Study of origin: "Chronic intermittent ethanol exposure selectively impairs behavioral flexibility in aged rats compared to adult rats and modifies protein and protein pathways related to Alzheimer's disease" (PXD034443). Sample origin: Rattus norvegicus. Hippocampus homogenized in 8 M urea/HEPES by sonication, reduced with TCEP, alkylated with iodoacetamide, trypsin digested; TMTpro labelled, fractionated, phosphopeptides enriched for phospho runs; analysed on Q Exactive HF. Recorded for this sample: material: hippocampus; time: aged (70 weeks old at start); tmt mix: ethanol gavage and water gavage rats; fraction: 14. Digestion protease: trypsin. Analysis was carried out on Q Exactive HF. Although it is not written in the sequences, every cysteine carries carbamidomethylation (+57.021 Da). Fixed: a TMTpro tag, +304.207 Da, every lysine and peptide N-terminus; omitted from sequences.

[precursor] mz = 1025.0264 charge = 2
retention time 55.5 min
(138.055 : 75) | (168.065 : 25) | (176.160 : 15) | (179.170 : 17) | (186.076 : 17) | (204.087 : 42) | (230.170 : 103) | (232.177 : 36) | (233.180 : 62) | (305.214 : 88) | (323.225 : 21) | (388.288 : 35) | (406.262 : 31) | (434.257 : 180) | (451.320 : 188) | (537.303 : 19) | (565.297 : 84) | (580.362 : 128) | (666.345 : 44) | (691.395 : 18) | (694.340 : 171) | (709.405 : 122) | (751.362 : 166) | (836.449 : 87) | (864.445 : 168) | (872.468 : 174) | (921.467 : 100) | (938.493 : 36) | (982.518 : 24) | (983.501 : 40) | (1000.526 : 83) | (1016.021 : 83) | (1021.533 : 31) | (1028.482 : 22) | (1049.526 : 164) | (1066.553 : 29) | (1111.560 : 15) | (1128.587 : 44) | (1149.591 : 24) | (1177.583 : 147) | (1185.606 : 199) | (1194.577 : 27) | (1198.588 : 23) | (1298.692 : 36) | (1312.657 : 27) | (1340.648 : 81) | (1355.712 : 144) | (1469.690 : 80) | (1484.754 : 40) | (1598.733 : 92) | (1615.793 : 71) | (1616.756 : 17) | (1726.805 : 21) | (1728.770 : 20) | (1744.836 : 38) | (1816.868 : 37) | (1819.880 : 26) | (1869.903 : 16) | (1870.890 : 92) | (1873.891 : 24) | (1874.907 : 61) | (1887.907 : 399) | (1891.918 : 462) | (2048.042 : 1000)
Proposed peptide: EMEGLGQQYEEK - 99%
Calculated mass: 2048.0382 Da; Share of listed intensity explained: 53%; Bonds covered: 11 of 11; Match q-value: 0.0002; Neutral mass: 2048.038 Da; Stretches of unproven order: none
Assignments: {"whole tag": 305.214, "a1+": 406.262, "b1+": 434.257, "y1+": 451.320, "a2+": 537.303, "b2+": 565.297, "y2+": 580.362, "a3+": 666.345, "y3-H2O+": 691.395, "b3+": 694.340, "y3+": 709.405, "b4+": 751.362, "a5+": 836.449, "b5+": 864.445, "y4+": 872.468, "b6+": 921.467, "y5-H2O+": 982.518, "y5-NH3+": 983.501, "y5+": 1000.526, "precursor-H2O++": 1016.021, "a7+": 1021.533, "b7+": 1049.526, "y6-NH3+": 1111.560, "y6+": 1128.587, "a8+": 1149.591, "b8+": 1177.583, "y7+": 1185.606, "y8+": 1298.692, "a9+": 1312.657, "b9+": 1340.648, "y9+": 1355.712, "b10+": 1469.690, "y10+": 1484.754, "b11+": 1598.733, "y11+": 1615.793}